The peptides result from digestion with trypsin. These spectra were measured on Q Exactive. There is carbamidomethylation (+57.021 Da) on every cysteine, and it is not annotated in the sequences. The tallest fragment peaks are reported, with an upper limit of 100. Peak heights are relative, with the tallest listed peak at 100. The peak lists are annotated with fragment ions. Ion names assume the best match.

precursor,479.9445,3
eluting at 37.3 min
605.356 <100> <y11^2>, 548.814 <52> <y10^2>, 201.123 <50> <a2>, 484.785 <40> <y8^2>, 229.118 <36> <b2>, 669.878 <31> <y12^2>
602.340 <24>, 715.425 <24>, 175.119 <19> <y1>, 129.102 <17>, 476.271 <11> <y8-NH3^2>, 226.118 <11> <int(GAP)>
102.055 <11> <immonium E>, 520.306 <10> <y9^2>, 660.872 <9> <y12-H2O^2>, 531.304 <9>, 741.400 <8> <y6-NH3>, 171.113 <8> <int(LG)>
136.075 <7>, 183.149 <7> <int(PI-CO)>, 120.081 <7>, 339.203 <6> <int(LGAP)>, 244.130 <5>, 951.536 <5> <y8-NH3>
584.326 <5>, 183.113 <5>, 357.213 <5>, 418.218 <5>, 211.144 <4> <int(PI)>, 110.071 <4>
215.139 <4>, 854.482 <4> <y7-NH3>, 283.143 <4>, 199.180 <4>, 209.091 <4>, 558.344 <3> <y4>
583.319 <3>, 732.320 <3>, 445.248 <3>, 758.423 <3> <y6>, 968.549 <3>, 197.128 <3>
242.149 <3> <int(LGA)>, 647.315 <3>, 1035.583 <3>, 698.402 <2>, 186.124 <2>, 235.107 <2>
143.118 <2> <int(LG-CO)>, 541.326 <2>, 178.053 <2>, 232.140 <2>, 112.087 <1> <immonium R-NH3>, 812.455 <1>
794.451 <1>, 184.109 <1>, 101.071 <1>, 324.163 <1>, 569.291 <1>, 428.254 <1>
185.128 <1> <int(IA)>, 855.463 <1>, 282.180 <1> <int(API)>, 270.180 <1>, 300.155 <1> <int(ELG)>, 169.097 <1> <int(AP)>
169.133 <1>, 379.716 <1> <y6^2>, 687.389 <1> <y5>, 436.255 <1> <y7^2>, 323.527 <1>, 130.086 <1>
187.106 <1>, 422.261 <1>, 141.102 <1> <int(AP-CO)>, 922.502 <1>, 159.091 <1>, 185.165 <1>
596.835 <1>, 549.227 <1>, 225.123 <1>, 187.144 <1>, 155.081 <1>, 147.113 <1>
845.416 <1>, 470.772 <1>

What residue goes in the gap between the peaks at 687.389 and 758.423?
The separation is 71.034, consistent with alanine (A) at residue mass 71.037.

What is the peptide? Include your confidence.
  VELGAPIAENIRR, 99%
Probably mixed in: DKLALWGR (2+, m/z 479.78): y2 (232.140), b2 (244.130), b3 (357.213), y3 (418.218), y4 (531.304), y5 (602.340), y6 (715.425)